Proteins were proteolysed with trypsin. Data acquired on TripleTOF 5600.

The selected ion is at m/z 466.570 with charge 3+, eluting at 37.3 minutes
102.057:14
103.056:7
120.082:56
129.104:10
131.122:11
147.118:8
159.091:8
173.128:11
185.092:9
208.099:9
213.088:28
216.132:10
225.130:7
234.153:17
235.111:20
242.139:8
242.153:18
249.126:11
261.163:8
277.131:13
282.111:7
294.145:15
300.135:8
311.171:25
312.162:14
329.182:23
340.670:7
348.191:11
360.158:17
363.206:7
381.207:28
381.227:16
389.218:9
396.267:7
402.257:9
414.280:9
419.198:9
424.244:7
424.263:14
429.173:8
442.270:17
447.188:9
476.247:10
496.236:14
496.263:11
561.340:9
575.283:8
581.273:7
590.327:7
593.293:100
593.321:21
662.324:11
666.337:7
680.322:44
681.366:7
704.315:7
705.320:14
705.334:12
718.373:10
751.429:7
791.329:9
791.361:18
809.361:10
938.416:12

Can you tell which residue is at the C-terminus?
K, that is, lysine.

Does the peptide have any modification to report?
No reportable modification.

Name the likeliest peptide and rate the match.
LQSLFESPDFSK, 0.99

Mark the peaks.
| m/z | ion |
|---|---|
| 593.293 | y5 |
| 120.082 | imm F |
| 680.322 | y6 |
| 381.207 | y3 |
| 213.088 | int. PD |
| 311.171 | b3-H2O |
| 329.182 | b3 |
| 242.153 | b2 |
| 791.361 | y7-H2O |
| 360.158 | int. PDF |
| 442.270 | b4 |
| 496.236 | y4 |
| 424.263 | b4-H2O |
| 938.416 | y8-H2O |
| 348.191 | int. SLF |
| 662.324 | y6-H2O |
| 809.361 | y7 |
| 718.373 | b6 |
| 216.132 | y2-H2O |
| 476.247 | int. QSLF |
| 129.104 | y1-H2O |
| 185.092 | int. SP |
| 447.188 | int. SPDF |
| 575.283 | y5-H2O |
| 363.206 | y3-H2O |
| 340.670 | y6++ |